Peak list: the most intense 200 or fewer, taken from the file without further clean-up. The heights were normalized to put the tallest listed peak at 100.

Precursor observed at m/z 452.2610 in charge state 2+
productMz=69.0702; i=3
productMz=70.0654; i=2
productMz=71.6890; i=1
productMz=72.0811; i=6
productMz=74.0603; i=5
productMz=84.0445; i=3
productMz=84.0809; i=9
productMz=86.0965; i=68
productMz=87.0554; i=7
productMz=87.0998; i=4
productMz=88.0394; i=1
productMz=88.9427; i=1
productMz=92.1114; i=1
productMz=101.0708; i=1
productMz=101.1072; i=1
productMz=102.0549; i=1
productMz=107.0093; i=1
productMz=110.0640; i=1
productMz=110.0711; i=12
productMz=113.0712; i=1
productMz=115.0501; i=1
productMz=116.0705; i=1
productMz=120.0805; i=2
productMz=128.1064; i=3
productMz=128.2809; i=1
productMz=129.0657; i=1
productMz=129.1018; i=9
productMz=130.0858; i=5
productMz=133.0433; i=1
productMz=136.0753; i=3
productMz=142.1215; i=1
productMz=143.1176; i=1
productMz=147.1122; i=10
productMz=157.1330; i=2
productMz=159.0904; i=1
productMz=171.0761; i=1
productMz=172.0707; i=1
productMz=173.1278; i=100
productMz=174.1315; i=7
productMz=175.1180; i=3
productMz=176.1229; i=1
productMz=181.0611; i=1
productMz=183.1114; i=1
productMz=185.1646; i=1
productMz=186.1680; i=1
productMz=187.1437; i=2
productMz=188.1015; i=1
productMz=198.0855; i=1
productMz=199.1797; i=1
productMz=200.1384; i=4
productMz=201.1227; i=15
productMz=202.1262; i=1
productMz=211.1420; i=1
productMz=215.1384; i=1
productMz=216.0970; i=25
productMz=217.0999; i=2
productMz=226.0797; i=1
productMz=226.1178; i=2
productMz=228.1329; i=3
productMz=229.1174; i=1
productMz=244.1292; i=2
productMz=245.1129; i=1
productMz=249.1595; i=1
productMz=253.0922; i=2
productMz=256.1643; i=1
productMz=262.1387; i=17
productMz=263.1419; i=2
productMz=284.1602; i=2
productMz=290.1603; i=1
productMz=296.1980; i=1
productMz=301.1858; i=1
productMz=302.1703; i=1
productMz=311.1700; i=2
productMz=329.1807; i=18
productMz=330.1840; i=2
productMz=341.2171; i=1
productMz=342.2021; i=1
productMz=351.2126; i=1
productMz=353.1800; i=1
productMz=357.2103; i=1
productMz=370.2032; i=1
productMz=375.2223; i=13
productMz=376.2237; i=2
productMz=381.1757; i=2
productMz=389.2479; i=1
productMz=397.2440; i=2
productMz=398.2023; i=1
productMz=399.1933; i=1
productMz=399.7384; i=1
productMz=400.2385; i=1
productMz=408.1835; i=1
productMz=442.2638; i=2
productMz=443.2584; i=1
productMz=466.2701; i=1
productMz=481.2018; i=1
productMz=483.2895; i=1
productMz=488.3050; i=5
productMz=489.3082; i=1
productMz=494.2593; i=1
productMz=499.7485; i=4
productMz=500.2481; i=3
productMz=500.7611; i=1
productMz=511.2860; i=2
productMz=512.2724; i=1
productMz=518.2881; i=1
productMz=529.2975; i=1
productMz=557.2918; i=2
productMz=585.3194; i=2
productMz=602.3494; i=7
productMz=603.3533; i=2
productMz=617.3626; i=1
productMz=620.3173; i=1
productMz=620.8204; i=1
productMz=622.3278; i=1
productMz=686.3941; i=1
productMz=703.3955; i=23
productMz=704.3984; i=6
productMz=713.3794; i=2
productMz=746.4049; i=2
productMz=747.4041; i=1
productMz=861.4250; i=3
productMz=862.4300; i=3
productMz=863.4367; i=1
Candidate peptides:
1. SLTNIIDK	confident
Modifications: none; Molecular formula: C39H70N10O14; Organism: Mytilus edulis; Measured neutral mass: 902.507 Da
Matched peaks:
- y1, 147.1122
- y2, 262.1387
- y3, 375.2223
- y4, 488.3050
- y5, 602.3494
- y6, 703.3955
- b2, 201.1227
- b3, 302.1703
- b5, 529.2975
- y1-18, 129.1018
- y1-17, 130.0858
- y2-18, 244.1292
- y2-17, 245.1129
- y3-18, 357.2103
- y5-17, 585.3194
- y7-18^2+, 399.7384
- b2-18, 183.1114
- b3-18, 284.1602
- b4-18, 398.2023
- b5-18, 511.2860
- b5-17, 512.2724
- a2, 173.1278
- prec-18^2+, 443.2584
- int(LT-28), 187.1437
- int(TN-28), 188.1015
- int(TN-18), 198.0855
- int(NI-28), 200.1384
- int(LT), 215.1384
- int(TN), 216.0970
- int(NI), 228.1329
- int(ID), 229.1174
- int(LTN-18), 311.1700
- int(LTN), 329.1807
- int(NII), 341.2171
- int(IID), 342.2021
- int(LTNI), 442.2638
- imm(T), 74.0603
- imm(K-17), 84.0809
- imm(L/I), 86.0965
- imm(N), 87.0554
- imm(D), 88.0394
- imm(K), 101.1072
- imm(L/I) isotope, 87.0998
- a2 isotope, 174.1315
- b2 isotope, 202.1262
- int(TN) isotope, 217.0999
- y2 isotope, 263.1419
- int(LTN) isotope, 330.1840
- y3 isotope, 376.2237
- y7-18^2+ isotope, 400.2385
- y4 isotope, 489.3082
- y5 isotope, 603.3533
- y6 isotope, 704.3984
Likely co-fragmented peptide: IAGLHDEVETIR, 3+, precursor 451.58. Ions: y1 175.1180, y3 389.2479, y4 518.2881, y5 617.3626, y6 746.4049, y7 861.4250

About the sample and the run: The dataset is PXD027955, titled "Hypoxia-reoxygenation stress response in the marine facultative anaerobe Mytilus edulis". Taxonomy: Mytilus edulis. Sample conditions: material: digestive gland mitochondria; extract: phosphoprotein enrichment; treatment: normoxic control. Peptides were produced with trypsin as the protease. The instrument was Q Exactive.